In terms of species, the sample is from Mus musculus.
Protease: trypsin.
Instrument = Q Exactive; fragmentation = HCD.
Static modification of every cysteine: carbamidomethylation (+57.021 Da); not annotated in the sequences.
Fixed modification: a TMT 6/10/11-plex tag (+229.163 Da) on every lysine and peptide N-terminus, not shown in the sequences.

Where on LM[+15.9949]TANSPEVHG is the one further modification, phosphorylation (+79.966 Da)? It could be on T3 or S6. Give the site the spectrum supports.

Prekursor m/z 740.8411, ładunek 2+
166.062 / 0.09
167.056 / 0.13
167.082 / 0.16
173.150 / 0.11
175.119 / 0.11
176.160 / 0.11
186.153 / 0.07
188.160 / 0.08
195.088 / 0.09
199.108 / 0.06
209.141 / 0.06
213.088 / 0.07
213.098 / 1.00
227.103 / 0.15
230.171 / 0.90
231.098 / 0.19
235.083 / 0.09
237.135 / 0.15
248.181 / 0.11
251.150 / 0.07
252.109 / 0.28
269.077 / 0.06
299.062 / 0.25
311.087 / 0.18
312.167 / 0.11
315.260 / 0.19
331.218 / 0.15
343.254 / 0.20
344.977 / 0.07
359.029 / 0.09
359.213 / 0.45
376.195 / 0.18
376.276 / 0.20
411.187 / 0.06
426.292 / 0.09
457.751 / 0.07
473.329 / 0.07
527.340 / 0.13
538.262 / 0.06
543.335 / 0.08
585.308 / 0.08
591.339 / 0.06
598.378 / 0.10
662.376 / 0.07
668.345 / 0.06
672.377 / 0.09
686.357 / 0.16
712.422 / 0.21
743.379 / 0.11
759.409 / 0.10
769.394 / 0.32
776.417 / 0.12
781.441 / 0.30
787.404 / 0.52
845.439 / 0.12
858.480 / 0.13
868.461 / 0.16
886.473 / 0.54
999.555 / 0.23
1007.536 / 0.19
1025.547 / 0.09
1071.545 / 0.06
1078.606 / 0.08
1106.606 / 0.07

The modification must be on S6, not on T3, to fit b3 at 591.339, b4 at 662.376 and b5 at 776.417. Assigned site S6: LM[+15.9949]TANS[+79.9663]PEVHG.

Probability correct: 0.99
Matched peaks: 195.088 is y2-H2O, 213.098 is y2, 230.171 is cleaved tag, 312.167 is y3, 315.260 is a1, 343.254 is b1, 426.292 is b2-CH4SO, 527.340 is b3-CH4SO, 538.262 is y5, 591.339 is b3, 598.378 is b4-CH4SO, 662.376 is b4, 712.422 is b5-CH4SO, 776.417 is b5, 845.439 is b6-H3PO4, 1071.545 is b8-H3PO4